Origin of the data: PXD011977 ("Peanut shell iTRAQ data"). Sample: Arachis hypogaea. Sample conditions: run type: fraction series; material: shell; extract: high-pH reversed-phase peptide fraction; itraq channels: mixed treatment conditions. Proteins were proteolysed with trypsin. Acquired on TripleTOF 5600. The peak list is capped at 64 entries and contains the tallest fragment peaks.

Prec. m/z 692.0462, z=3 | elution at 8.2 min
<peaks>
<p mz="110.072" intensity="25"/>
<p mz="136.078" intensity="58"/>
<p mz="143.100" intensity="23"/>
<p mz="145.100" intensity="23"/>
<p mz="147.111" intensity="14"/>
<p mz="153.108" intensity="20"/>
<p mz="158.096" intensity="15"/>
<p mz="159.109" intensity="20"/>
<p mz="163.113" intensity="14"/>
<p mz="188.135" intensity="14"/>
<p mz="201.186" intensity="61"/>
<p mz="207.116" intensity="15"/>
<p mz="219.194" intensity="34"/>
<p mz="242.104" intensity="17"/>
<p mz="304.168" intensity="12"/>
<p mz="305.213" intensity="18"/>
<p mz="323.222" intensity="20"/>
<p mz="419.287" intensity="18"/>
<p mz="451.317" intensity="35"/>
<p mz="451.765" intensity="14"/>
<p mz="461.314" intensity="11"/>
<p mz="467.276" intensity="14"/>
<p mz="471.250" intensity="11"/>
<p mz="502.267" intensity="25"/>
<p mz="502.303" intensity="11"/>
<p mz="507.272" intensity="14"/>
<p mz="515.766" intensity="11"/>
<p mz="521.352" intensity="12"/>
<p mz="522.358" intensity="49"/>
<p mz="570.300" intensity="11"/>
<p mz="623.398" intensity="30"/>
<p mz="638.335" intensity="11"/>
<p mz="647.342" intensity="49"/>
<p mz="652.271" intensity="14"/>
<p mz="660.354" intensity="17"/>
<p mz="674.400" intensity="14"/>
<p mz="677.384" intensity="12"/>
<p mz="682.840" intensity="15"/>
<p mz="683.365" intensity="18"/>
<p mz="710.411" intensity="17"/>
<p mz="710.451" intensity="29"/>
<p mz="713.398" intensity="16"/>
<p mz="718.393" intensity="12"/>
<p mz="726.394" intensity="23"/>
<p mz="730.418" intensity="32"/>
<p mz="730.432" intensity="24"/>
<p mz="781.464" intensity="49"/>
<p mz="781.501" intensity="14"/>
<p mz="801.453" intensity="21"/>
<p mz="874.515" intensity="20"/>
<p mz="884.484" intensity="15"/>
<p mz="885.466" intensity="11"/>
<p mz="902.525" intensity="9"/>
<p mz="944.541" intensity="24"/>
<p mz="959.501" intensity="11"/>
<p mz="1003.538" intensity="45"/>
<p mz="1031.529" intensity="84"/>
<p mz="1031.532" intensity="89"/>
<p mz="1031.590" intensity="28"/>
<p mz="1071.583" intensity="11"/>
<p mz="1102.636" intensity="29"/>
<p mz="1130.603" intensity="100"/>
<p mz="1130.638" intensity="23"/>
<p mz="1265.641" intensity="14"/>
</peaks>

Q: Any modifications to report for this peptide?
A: Yes, the peptide carries an iTRAQ 8-plex tag on the N-terminus and an iTRAQ 8-plex tag on K14.

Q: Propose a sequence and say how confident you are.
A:
* [iTRAQ8plex]-RPGDATEVYASTAK[iTRAQ8plex] (prob. 0.99)

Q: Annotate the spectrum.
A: {"1130.603": "b8", "1031.532": "b7", "136.078": "Imm-Y", "522.358": "y2", "647.342": "b9²⁺", "781.464": "y5", "451.317": "y1", "730.418": "b4", "623.398": "y3", "944.541": "y6", "801.453": "b5", "305.213": "intact tag", "713.398": "b4-NH3", "884.484": "b6-H2O", "507.272": "b7-H2O²⁺", "461.314": "b1", "638.335": "b9-H2O²⁺", "885.466": "b6-NH3"}

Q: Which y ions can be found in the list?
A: y1, y2, y3, y5 and y6.

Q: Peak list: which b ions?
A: b1, b4, b5, b7, b8 and b9.

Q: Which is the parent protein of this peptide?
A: UDP-glucose 4-epimerase (Ahy_A03g012521, A0A445DTQ4), residues 302 to 315; it is shared, with other genes numbering 1.